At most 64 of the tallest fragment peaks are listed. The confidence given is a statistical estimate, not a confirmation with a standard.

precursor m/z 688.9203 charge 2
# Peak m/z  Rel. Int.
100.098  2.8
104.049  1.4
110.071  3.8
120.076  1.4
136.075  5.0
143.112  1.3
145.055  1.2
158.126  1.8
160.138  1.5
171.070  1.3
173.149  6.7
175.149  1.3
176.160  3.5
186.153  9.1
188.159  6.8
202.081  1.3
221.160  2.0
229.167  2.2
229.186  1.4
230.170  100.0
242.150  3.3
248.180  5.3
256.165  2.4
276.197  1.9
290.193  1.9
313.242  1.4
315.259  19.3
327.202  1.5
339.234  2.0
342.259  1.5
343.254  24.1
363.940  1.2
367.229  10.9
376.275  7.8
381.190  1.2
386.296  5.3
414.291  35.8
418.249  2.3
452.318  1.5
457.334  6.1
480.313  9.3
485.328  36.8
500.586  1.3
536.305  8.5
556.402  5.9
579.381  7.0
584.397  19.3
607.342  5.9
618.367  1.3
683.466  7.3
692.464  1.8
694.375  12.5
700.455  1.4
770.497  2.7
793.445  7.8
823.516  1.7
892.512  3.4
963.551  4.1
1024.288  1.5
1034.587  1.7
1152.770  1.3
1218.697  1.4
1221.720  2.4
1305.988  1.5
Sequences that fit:
1. [+229.1629]-LAAVVSAC[+57.0215]K[+229.1629] [0.99]
Mods: a TMT 6/10/11-plex tag on the N-terminus, carbamidomethylation on C8 and a TMT 6/10/11-plex tag on K9 | Elemental formula: C55[13C]8H111N13[15N]2O16S | Precursor mass error: -0.2 ppm
What each peak is: y1 (376.275), y2 (536.305), y3 (607.342), y4 (694.375), y5 (793.445), y6 (892.512), y7 (963.551), y8 (1034.587), b1 (343.254), b2 (414.291), b3 (485.328), b4 (584.397), b5 (683.466), b6 (770.497), b7-H2O (823.516), a1 (315.259), a2 (386.296), a3 (457.334), a4 (556.402), internal-AAV (242.150), tag ion (230.170)

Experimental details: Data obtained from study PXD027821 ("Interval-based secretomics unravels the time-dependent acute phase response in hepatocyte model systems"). The material is from Homo sapiens. Recorded for this sample: material: secretome (cell culture supernatant). Peptides were generated by digestion with trypsin. The instrument in this experiment was Q Exactive.